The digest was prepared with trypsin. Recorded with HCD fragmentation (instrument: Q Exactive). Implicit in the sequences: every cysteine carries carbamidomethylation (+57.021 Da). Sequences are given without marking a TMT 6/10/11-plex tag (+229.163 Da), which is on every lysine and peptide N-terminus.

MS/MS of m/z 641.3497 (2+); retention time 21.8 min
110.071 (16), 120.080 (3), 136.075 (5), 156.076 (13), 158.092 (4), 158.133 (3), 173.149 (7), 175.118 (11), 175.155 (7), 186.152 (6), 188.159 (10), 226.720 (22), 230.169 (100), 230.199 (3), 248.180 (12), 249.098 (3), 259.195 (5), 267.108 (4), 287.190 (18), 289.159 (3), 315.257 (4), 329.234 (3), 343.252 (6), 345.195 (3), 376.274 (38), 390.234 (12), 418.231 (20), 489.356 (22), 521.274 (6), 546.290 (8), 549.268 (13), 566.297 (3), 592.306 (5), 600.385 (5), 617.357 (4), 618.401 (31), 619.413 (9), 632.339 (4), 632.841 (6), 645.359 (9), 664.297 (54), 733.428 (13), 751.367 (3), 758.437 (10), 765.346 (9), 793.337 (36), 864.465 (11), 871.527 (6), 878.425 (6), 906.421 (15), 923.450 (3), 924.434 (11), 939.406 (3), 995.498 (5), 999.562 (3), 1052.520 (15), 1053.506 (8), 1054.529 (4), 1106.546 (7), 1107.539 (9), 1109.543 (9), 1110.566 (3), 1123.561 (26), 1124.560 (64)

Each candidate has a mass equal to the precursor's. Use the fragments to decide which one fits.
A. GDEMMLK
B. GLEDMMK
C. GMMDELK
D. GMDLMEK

Which one? C, GMMDELK. Count of matched b and y ions: 6 for A, 4 for B, 12 for C and 6 for D.

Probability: 99%
Labelled peaks:
230.169,cleaved tag
259.195,a1+
287.190,b1+
376.274,y1+
390.234,a2+
418.231,b2+
489.356,y2+
521.274,a3+
549.268,b3+
600.385,y3-H2O+
618.401,y3+
619.413,y3+ iso1
632.339,p-H2O++
632.841,p-NH3++
664.297,b4+
733.428,y4+
765.346,a5+
793.337,b5+
864.465,y5+
878.425,a6+
906.421,b6+
995.498,y6+